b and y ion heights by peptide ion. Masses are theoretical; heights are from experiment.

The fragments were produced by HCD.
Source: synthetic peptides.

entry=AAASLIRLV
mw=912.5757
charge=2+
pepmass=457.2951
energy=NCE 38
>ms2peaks
> (118.086 16) [y_1]
> (143.081 100) [b_2]
> (214.119 13) [b_3]
> (387.271 23) [y_3]
> (500.355 97) [y_4]
> (613.440 53) [y_5]
> (700.472 75) [y_6]
> (771.509 66) [y_7]
> (842.546 14) [y_8]
//

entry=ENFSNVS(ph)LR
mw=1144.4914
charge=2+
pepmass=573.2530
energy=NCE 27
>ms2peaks
> (175.119 24) [y_1]
> (244.093 80) [b_2]
> (288.203 32) [y_2]
> (391.161 20) [b_3]
> (451.710 17) [y_7 2+]
> (455.201 68) [y_3]
> (554.270 19) [y_4]
> (668.313 54) [y_5]
> (691.305 5) [b_6]
> (755.345 100) [y_6]
> (902.413 54) [y_7]
> (1016.456 7) [y_8]
//

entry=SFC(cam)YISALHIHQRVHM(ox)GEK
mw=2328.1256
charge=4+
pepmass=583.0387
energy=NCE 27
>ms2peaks
> (235.108 16) [b_2]
> (395.138 7) [b_3]
> (463.239 2) [y_11 3+]
> (524.612 2) [y_13 3+]
> (553.623 15) [y_14 3+]
> (569.283 5) [y_9 2+]
> (591.318 28) [y_15 3+]
> (625.825 5) [y_10 2+]
> (645.672 39) [y_16 3+]
> (694.354 13) [y_11 2+]
> (699.016 100) [y_17 3+]
> (750.896 7) [y_12 2+]
> (786.415 6) [y_13 2+]
> (829.931 42) [y_14 2+]
> (886.473 31) [y_15 2+]
> (968.005 4) [y_16 2+]
//

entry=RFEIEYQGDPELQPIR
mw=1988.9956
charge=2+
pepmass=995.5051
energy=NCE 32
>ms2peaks
> (175.119 10) [y_1]
> (385.256 6) [y_3]
> (433.219 4) [b_3]
> (513.314 1) [y_4]
> (626.398 11) [y_5]
> (675.346 6) [b_5]
> (838.409 1) [b_6]
> (852.494 100) [y_7]
> (966.468 2) [b_7]
> (1024.542 2) [y_9]
> (1138.516 77) [b_9]
> (1315.664 4) [y_11]
> (1364.612 5) [b_11]
> (1444.707 1) [y_12]
> (1477.696 2) [b_12]
> (1605.754 4) [b_13]
//

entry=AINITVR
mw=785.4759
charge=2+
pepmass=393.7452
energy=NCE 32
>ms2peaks
> (175.119 17) [y_1]
> (185.128 15) [b_2]
> (274.187 5) [y_2]
> (299.171 6) [b_3]
> (375.235 22) [y_3]
> (488.319 17) [y_4]
> (602.362 100) [y_5]
> (715.446 2) [y_6]
//

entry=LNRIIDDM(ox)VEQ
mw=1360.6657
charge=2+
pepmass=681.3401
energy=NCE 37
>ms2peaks
> (147.076 47) [y_1]
> (228.134 3) [b_2]
> (276.119 6) [y_2]
> (375.187 1) [y_3]
> (384.235 19) [b_3]
> (420.732 11) [b_7 2+]
> (494.250 4) [b_8 2+]
> (497.319 13) [b_4]
> (610.404 19) [b_5]
> (725.430 35) [b_6]
> (840.457 100) [b_7]
> (987.493 49) [b_8]
> (1086.561 8) [b_9]
> (1215.604 6) [b_10]
//

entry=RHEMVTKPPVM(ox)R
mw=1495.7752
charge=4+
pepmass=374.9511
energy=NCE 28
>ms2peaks
> (147.587 25) [b_2 2+]
> (175.119 6) [y_1]
> (212.109 43) [b_3 2+]
> (259.641 5) [y_4 2+]
> (277.629 24) [b_4 2+]
> (294.167 63) [b_2]
> (308.168 70) [y_5 2+]
> (315.185 2) [y_8 3+]
> (322.154 6) [y_2]
> (327.176 21) [b_8 3+]
> (359.527 4) [b_9 3+]
> (372.215 16) [y_6 2+]
> (377.687 3) [b_6 2+]
> (421.223 8) [y_3]
> (422.739 15) [y_7 2+]
> (423.210 71) [b_3]
> (441.734 2) [b_7 2+]
> (472.273 22) [y_8 2+]
> (490.261 3) [b_8 2+]
> (518.276 45) [y_4]
> (537.794 9) [y_9 2+]
> (538.787 3) [b_9 2+]
> (554.250 38) [b_4]
> (602.315 2) [y_10 2+]
> (615.328 100) [y_5]
> (653.319 18) [b_5]
> (743.423 6) [y_6]
> (754.366 16) [b_6]
> (844.471 5) [y_7]
//

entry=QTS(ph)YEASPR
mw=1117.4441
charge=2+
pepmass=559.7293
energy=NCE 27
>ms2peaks
> (175.119 8) [y_1]
> (230.114 9) [b_2]
> (272.172 34) [y_2]
> (359.204 50) [y_3]
> (361.677 2) [y_6 2+]
> (397.112 3) [b_3]
> (430.241 81) [y_4]
> (445.176 19) [y_7 2+]
> (495.700 3) [y_8 2+]
> (559.283 100) [y_5]
> (722.347 21) [y_6]
> (889.345 17) [y_7]
> (990.393 4) [y_8]
//

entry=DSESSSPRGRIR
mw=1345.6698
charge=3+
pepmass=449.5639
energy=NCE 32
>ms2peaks
> (175.119 17) [y_1]
> (203.066 15) [b_2]
> (332.109 1) [b_3]
> (377.743 7) [y_6 2+]
> (421.259 6) [y_7 2+]
> (464.775 23) [y_8 2+]
> (508.291 100) [y_9 2+]
> (572.813 64) [y_10 2+]
> (616.329 19) [y_11 2+]
//

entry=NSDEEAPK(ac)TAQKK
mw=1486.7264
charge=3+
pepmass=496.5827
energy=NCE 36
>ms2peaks
> (147.113 11) [y_1]
> (202.082 14) [b_2]
> (275.208 10) [y_2]
> (288.179 2) [y_5 2+]
> (317.109 2) [b_3]
> (373.232 2) [y_6 2+]
> (403.266 5) [y_3]
> (421.758 100) [y_7 2+]
> (446.152 2) [b_4]
> (457.277 34) [y_8 2+]
> (474.303 14) [y_4]
> (521.798 6) [y_9 2+]
> (575.194 1) [b_5]
> (575.351 33) [y_5]
> (586.320 4) [y_10 2+]
> (643.833 3) [y_11 2+]
> (687.349 2) [y_12 2+]
> (745.457 13) [y_6]
> (842.509 67) [y_7]
> (913.547 16) [y_8]
> (1042.589 5) [y_9]
//

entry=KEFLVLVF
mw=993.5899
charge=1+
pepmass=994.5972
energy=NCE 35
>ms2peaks
> (166.086 2) [y_1]
> (258.145 48) [b_2]
> (265.155 6) [y_2]
> (378.239 1) [y_3]
> (405.213 36) [b_3]
> (518.297 61) [b_4]
> (617.366 100) [b_5]
> (730.450 68) [b_6]
> (829.518 32) [b_7]
//

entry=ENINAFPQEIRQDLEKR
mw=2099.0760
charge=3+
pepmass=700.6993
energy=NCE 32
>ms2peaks
> (175.119 10) [y_1]
> (244.093 23) [b_2]
> (303.214 14) [y_2]
> (357.177 3) [b_3]
> (529.309 7) [y_8 2+]
> (542.257 2) [b_5]
> (545.341 8) [y_4]
> (593.831 2) [y_9 2+]
> (657.860 4) [y_10 2+]
> (706.386 100) [y_11 2+]
> (779.920 51) [y_12 2+]
> (815.439 43) [y_13 2+]
> (872.460 85) [y_14 2+]
> (929.003 26) [y_15 2+]
//